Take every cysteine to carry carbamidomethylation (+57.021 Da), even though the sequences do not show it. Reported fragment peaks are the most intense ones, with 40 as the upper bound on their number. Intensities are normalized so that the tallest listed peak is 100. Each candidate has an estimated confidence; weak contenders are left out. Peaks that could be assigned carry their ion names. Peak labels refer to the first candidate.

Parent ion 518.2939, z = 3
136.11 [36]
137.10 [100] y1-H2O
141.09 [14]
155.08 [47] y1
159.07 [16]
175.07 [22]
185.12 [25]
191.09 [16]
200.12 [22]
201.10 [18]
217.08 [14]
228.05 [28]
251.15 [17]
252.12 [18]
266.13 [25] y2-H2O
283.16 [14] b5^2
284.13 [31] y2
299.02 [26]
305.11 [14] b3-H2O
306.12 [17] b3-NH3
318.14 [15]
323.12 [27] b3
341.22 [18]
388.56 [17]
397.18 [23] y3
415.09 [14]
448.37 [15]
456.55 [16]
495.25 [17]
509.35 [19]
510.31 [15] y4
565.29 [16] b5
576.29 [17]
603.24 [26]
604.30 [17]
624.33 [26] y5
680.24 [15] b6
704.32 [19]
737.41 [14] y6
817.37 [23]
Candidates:
  ANHLEDK[+8.0142]INIIEK[+8.0142], 0.99
Modified residues: a heavy SILAC label on K7 and a heavy SILAC label on K13 | Molecular formula: C55[13C]12H113N15[15N]4O22 | Theoretical neutral mass: 1551.8592 Da | Precursor mass error: +0.5 ppm | Intensity explained: 43% | Taxon: Homo sapiens | Order taken from the database: A1-H3, L4-E5

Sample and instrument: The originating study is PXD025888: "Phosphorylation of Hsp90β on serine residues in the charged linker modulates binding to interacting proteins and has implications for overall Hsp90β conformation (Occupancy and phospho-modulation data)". Sample source (organism): Homo sapiens. Acquisition was done on Orbitrap Fusion. Fragment m/z values are accurate only to about 0.5.